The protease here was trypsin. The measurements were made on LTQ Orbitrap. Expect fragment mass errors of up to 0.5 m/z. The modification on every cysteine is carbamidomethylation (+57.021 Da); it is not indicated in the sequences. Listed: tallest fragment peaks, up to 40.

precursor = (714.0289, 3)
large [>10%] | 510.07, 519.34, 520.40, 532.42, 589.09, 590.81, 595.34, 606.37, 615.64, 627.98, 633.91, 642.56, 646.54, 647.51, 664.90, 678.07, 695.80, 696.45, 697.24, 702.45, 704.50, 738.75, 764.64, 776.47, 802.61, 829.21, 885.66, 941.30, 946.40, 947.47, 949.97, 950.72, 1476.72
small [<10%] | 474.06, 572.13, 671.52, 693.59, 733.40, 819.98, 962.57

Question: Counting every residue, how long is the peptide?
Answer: 18 amino acid residues.

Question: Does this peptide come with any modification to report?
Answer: Modifications to report: none.

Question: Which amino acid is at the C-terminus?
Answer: R (arginine).

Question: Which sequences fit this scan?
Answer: QIELEHVDITSVEKPSCR - near certain

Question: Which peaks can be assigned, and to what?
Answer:
519.34 → y4+
776.47 → y6+
962.57 → y8+
532.42 → y9++
589.09 → y10++
646.54 → y11++
695.80 → y12++
764.64 → y13++
510.07 → y13+++
829.21 → y14++
885.66 → y15++
590.81 → y15+++
949.97 → y16++
671.52 → y17+++
819.98 → y14-H2O++
595.34 → b5-H2O+
733.40 → b6-NH3+
946.40 → b8-H2O+
947.47 → b8-NH3+
802.61 → b14-H2O++
520.40 → y4+ M+1

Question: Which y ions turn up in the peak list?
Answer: y4, y6, y8, y9, y10, y11, y12, y13, y14, y15, y16 and y17.

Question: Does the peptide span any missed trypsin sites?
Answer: No missed sites.